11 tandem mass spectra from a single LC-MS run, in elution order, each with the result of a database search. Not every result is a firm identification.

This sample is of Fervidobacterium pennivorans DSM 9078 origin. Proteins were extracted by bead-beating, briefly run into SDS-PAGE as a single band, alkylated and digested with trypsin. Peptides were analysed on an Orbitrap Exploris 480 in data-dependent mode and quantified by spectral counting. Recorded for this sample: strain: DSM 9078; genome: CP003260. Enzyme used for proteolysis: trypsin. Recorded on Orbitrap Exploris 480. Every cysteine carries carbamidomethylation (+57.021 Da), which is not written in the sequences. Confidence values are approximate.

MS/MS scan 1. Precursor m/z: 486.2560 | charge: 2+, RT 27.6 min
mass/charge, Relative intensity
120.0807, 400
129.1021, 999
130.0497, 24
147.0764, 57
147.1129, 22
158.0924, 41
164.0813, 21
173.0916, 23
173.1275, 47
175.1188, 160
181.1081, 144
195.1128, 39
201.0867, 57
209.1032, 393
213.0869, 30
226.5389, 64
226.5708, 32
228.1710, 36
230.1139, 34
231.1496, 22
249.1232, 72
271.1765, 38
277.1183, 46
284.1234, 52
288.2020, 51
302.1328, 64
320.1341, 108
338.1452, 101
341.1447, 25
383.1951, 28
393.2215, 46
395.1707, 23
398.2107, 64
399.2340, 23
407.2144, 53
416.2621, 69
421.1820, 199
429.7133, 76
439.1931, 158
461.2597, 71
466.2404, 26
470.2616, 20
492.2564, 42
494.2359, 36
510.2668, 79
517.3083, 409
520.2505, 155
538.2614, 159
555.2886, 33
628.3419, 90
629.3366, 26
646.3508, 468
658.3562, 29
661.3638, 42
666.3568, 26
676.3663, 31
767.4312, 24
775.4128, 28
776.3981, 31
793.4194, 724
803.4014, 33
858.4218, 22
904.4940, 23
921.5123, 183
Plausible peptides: unidentified
Neutral mass: 970.497 Da

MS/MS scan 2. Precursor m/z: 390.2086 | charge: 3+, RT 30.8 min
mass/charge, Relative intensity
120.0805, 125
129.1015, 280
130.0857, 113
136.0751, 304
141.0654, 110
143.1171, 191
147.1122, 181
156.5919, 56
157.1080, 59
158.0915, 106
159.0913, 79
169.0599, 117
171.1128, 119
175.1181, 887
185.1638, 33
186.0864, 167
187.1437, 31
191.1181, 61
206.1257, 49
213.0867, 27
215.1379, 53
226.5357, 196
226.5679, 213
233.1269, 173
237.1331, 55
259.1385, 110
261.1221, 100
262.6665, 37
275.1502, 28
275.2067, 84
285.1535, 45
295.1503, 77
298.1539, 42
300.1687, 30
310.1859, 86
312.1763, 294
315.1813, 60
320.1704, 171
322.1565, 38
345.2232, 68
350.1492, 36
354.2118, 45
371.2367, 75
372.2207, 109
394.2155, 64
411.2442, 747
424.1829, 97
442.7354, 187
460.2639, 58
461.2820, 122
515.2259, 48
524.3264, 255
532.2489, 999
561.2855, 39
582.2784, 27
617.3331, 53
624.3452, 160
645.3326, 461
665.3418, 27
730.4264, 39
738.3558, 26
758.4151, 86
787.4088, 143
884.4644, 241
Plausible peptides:
1. VANPYYWKK - 99%
Error: -3.2 ppm
Share of listed intensity explained: 26%
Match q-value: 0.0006
Protein: ABC-type dipeptide transport system, periplasmic component (Ferpe_1837, H9UEE5)
Neutral mass: 1167.604 Da
Labelled peaks: 129.1015 [y1-H2O], 130.0857 [y1-NH3], 136.0751 [Imm-Y], 143.1171 [a2], 147.1122 [y1], 159.0913 [Imm-W], 171.1128 [b2], 275.2067 [y2], 285.1535 [b3], 394.2155 [y5²⁺], 424.1829 [internal PYY], 442.7354 [y6²⁺], 461.2820 [y3], 624.3452 [y4], 738.3558 [internal PYYWK], 787.4088 [y5], 884.4644 [y6]

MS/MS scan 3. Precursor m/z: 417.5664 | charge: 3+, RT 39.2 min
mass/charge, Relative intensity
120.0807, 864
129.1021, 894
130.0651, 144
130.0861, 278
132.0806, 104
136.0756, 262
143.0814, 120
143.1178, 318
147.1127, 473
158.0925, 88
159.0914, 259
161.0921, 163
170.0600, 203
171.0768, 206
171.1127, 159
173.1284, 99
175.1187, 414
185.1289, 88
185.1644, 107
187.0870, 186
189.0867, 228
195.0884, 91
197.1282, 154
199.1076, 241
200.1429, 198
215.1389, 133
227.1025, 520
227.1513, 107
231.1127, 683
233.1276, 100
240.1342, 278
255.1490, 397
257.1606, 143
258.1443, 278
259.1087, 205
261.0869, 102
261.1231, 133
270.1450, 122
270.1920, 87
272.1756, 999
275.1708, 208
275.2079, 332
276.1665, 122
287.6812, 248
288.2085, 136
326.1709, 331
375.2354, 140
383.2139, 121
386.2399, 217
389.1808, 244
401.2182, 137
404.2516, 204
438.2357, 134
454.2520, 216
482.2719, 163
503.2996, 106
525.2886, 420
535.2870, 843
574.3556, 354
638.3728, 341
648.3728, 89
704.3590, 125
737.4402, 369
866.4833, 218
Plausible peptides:
1. STVPEVIAAAHR - 99%
Error: -0.4 ppm
Share of listed intensity explained: 19%
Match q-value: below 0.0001
Protein: Purine nucleoside phosphorylase (Ferpe_0172, H9U9Y0)
Neutral mass: 1249.677 Da
Labelled peaks: 158.0925 [y1-NH3], 161.0921 [a2], 171.0768 [b2-H2O], 175.1187 [y1], 189.0867 [b2], 270.1450 [b3-H2O], 383.2139 [y3], 454.2520 [y4], 482.2719 [y9²⁺], 525.2886 [y5], 638.3728 [y6], 737.4402 [y7], 866.4833 [y8]

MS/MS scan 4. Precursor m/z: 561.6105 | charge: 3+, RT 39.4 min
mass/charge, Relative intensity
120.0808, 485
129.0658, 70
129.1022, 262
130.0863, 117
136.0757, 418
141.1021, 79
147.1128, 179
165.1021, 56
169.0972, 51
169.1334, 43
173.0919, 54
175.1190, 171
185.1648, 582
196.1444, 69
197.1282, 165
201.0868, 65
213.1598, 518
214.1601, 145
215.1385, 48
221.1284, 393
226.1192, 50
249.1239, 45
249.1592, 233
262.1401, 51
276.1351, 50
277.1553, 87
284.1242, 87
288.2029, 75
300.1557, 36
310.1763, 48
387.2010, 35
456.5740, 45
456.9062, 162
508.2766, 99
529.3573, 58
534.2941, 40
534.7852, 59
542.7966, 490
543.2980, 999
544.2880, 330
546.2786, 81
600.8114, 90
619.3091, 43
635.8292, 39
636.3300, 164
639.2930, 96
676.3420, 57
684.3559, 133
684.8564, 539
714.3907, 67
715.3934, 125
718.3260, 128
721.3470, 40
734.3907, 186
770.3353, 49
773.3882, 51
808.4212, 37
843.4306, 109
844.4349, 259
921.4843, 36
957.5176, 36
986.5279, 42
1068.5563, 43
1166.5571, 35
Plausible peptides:
1. QIFQETYHQPTYK - 95%
Error: -0.2 ppm
Share of listed intensity explained: 22%
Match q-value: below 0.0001
Protein: Iron-only hydrogenase maturation protein HydG (Ferpe_0289, H9UA87)
Neutral mass: 1681.810 Da
Labelled peaks: 120.0808 [Imm-F], 129.1022 [y1-H2O], 130.0863 [y1-NH3], 136.0757 [Imm-Y], 147.1128 [y1], 310.1763 [y2], 387.2010 [y6²⁺], 508.2766 [y4], 619.3091 [y5-NH3], 636.3300 [y5], 639.2930 [y10-NH3²⁺], 721.3470 [y11²⁺], 773.3882 [y6], 1166.5571 [y9]

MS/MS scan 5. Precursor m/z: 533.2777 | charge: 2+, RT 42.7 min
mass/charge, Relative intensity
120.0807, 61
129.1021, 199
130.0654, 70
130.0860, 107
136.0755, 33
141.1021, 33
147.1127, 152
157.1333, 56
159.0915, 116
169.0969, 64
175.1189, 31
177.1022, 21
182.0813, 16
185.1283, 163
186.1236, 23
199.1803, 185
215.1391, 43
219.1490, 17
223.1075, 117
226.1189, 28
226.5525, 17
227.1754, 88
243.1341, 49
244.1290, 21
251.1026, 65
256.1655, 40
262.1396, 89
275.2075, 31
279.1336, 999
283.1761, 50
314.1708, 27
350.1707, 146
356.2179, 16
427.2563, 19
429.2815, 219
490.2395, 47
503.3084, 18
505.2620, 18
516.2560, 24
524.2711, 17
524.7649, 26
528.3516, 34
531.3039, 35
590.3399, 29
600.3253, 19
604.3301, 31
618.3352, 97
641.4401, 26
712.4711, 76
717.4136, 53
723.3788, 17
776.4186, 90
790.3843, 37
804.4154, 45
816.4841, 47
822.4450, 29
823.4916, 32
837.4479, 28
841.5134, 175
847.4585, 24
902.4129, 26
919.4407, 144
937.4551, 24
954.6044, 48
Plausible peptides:
1. RLGGFSWDK - 99%
Error: +0.5 ppm
Share of listed intensity explained: 27%
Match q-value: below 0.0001
Protein: ABC-type dipeptide transport system, periplasmic component (Ferpe_1837, H9UEE5)
Neutral mass: 1064.541 Da
Labelled peaks: 120.0807 [Imm-F], 129.1021 [y1-H2O], 130.0860 [y1-NH3], 147.1127 [y1], 159.0915 [Imm-W], 244.1290 [y2-H2O], 262.1396 [y2], 503.3084 [a5], 524.2711 [prec-H2O²⁺], 524.7649 [prec-NH3²⁺], 531.3039 [b5], 590.3399 [a6], 600.3253 [b6-H2O], 618.3352 [b6], 776.4186 [a7], 804.4154 [b7], 902.4129 [b8-NH3], 919.4407 [b8]

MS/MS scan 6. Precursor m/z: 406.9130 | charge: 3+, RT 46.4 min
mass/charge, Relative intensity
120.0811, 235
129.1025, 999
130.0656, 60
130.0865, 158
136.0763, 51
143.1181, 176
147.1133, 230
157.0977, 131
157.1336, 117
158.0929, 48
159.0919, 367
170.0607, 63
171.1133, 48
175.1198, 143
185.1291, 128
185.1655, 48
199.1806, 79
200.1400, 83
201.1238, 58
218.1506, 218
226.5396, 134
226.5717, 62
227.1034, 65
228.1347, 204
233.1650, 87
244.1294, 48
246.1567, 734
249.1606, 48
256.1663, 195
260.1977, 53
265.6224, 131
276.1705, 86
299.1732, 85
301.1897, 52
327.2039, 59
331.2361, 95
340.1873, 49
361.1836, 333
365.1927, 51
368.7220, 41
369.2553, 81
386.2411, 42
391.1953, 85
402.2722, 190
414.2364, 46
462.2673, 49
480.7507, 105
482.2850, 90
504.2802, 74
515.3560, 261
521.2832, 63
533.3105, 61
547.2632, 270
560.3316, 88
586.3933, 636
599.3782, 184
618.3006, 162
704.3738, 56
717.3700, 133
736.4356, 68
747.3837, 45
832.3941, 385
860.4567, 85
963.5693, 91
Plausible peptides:
1. VGVGGLHPEIIK - 99%
Error: +3.2 ppm
Share of listed intensity explained: 29%
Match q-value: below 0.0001
Protein: Ribonuclease Y (rny, H9UDW2)
Neutral mass: 1217.717 Da
Labelled peaks: 129.1025 [a2], 130.0865 [y1-NH3], 147.1133 [y1], 157.0977 [b2], 228.1347 [internal GGL], 256.1663 [b3], 260.1977 [y2], 327.2039 [internal VGGL], 340.1873 [internal PEI], 365.1927 [internal GGLH], 368.7220 [y6²⁺], 482.2850 [y9²⁺], 560.3316 [y11²⁺], 599.3782 [y5], 736.4356 [y6], 963.5693 [y9]

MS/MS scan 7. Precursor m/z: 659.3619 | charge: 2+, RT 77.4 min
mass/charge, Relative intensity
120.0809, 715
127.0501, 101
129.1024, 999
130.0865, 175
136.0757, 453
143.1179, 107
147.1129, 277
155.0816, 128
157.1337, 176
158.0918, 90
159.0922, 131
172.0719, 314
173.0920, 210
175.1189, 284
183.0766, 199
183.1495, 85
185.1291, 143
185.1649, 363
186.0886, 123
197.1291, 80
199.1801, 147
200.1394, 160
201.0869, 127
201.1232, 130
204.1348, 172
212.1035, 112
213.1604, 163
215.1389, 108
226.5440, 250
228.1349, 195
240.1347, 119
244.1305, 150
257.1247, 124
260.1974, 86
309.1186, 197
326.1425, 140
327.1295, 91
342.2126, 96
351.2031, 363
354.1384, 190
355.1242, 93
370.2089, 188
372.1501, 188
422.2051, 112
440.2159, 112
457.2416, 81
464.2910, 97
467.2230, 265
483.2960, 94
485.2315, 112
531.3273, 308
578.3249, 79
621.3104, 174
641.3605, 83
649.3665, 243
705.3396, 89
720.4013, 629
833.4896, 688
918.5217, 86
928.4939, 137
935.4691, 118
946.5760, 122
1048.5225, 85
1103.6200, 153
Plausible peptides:
1. EAGNIIAANIFGK - 99%
Error: +0.3 ppm
Share of listed intensity explained: 50%
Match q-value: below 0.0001
Protein: CDP-diacylglycerol--glycerol-3-phosphate 3-phosphatidyltransferase (Ferpe_1651, H9UDW6)
Neutral mass: 1316.709 Da
Labelled peaks: 120.0809 [Imm-F], 129.1024 [y1-H2O], 130.0865 [y1-NH3], 147.1129 [y1], 173.0920 [a2], 183.0766 [b2-H2O], 201.0869 [b2], 204.1348 [y2], 257.1247 [internal AAN], 351.2031 [y3], 354.1384 [b4-H2O], 355.1242 [b4-NH3], 370.2089 [internal IAAN], 372.1501 [b4], 457.2416 [a5], 464.2910 [y4], 467.2230 [b5-H2O], 485.2315 [b5], 578.3249 [y5], 649.3665 [y6], 720.4013 [y7], 833.4896 [y8], 946.5760 [y9]

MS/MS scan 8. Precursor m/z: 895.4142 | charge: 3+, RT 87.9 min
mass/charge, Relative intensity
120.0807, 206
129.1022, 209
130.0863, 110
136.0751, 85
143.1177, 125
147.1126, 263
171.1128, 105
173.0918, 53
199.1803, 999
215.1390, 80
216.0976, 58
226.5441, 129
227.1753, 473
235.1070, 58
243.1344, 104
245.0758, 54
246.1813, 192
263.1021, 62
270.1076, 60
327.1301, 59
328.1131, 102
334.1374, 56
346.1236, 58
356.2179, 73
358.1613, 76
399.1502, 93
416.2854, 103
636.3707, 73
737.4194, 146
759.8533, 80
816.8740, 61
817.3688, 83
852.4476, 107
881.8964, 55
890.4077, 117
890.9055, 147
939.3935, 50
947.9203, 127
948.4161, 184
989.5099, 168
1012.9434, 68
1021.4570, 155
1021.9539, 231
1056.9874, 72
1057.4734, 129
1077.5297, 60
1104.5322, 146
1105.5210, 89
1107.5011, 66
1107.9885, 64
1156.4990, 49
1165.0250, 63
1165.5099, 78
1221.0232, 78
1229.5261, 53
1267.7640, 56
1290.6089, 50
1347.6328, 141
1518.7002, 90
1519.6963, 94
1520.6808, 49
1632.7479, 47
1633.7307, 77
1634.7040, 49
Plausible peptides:
1. LLENTAFDFN[Deamidated]GNGWDHDTGYGLVK - 70%
2. LLEN[Deamidated]TAFDFNGNGWDHDTGYGLVK - 20%
Too few site-determining ions to place the modification firmly.
Protein: Fervidolysin (fls, Q93LQ6)
Neutral mass: 2683.221 Da
Labelled peaks under the best match: 120.0807 [Imm-F], 129.1022 [y1-H2O], 130.0863 [y1-NH3], 136.0751 [Imm-Y], 143.1177 [internal GL-CO], 147.1126 [y1], 171.1128 [internal GL], 173.0918 [internal TA], 199.1803 [a2], 215.1390 [internal LE-CO], 216.0976 [internal NT], 227.1753 [b2], 235.1070 [internal FD-CO], 243.1344 [internal LE], 246.1813 [y2], 263.1021 [internal FD], 334.1374 [internal AFD], 356.2179 [b3], 416.2854 [y4], 636.3707 [y6], 737.4194 [y7], 759.8533 [y14²⁺], 817.3688 [y15²⁺], 852.4476 [y8], 881.8964 [y16-H2O²⁺], 890.9055 [y16²⁺], 948.4161 [y17²⁺], 989.5099 [y9], 1012.9434 [y18-H2O²⁺], 1021.9539 [y18²⁺], 1057.4734 [y19²⁺], 1104.5322 [y10], 1107.9885 [y20²⁺], 1156.4990 [y21-NH3²⁺], 1165.0250 [y21²⁺], 1221.0232 [y22-NH3²⁺], 1229.5261 [y22²⁺], 1290.6089 [y11], 1347.6328 [y12], 1518.7002 [y14], 1519.6963 [y14 isotope], 1633.7307 [y15]

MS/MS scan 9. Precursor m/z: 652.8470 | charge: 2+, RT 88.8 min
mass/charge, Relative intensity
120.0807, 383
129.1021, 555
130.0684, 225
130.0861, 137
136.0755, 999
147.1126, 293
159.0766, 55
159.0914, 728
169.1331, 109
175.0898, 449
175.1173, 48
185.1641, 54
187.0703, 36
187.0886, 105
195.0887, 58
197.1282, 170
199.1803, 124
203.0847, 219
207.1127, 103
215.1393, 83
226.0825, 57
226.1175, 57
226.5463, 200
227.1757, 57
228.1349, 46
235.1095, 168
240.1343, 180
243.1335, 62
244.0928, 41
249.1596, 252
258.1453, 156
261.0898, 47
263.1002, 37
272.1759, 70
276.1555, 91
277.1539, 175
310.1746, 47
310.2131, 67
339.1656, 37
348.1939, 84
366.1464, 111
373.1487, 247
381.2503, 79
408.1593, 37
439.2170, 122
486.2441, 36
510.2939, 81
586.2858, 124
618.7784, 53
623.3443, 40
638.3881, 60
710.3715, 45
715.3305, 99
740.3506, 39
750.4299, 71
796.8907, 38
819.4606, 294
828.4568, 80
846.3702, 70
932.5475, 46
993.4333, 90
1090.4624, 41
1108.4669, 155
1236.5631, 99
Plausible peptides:
1. DAWIPVIAEKY - 60%
Neutral mass: 1303.679 Da
Labelled peaks: 136.0755 [Imm-Y], 159.0766 [a2], 159.0914 [Imm-W], 187.0703 [b2], 310.1746 [y2], 310.2131 [internal IPV], 373.1487 [b3], 381.2503 [internal PVIA], 439.2170 [y3], 510.2939 [internal PVIAE], 623.3443 [y5], 638.3881 [internal PVIAEK], 819.4606 [y7], 932.5475 [y8]

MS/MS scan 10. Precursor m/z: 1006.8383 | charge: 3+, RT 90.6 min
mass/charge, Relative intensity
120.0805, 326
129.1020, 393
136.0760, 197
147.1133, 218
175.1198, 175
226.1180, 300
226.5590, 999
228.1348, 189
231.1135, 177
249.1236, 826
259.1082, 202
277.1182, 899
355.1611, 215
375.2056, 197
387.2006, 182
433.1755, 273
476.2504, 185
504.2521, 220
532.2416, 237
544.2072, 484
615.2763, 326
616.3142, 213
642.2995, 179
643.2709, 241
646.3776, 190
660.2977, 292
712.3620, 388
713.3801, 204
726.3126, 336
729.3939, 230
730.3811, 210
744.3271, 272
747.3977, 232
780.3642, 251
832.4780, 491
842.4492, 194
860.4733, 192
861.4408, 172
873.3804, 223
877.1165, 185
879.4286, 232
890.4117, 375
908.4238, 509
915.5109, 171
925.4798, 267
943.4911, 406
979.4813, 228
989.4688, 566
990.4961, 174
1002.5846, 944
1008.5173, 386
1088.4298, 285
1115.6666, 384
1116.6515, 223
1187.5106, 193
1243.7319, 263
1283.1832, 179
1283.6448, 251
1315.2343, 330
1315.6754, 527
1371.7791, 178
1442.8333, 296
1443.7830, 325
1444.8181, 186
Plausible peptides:
1. EFLPQEEEQM[Oxidation]AEVAQQIGISVEELKK - 90%
Error: +0.9 ppm
Share of listed intensity explained: 29%
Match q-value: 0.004
Protein: Pyruvate, phosphate dikinase (Ferpe_0884, H9UBV4)
Neutral mass: 3017.493 Da
Labelled peaks: 120.0805 [Imm-F], 129.1020 [y1-H2O], 147.1133 [y1], 249.1236 [a2], 259.1082 [b2-H2O], 277.1182 [b2], 355.1611 [internal PQE], 646.3776 [y5], 832.4780 [y7], 1002.5846 [y9], 1115.6666 [y10], 1243.7319 [y11], 1371.7791 [y12], 1442.8333 [y13]

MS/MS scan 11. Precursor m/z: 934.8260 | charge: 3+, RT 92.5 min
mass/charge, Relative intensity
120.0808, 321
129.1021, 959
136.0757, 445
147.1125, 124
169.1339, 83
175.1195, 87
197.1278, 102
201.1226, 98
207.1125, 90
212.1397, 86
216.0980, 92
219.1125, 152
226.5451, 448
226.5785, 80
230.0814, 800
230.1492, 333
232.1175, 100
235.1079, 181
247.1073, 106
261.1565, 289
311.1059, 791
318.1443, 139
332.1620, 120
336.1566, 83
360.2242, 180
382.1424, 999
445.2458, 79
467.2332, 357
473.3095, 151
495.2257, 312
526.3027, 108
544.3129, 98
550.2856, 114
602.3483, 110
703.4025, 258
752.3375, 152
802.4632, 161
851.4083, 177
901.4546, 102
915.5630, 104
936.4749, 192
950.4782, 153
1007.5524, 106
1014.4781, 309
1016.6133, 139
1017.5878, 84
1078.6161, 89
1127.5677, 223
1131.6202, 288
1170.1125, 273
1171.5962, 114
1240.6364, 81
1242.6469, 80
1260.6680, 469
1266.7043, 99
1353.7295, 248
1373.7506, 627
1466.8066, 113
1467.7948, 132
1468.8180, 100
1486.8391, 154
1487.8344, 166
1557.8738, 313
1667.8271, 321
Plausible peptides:
1. YATKPVFTVKPNDTLLYVSDMIMR - 60%
2. YATKPVFTVKPNDTLLYVADM[Oxidation]IMR - 40%
The fragments do not clearly separate these candidates.
Neutral mass: 2801.456 Da
Labelled peaks under the best match: 120.0808 [Imm-F], 136.0757 [Imm-Y], 175.1195 [y1], 207.1125 [a2], 235.1079 [b2], 318.1443 [b3-H2O], 336.1566 [b3], 445.2458 [internal PVFT], 544.3129 [internal PVFTV], 550.2856 [y4], 752.3375 [y6], 851.4083 [y7], 1007.5524 [b9], 1014.4781 [y8], 1127.5677 [y9], 1170.1125 [y20²⁺], 1240.6364 [y10], 1667.8271 [y14]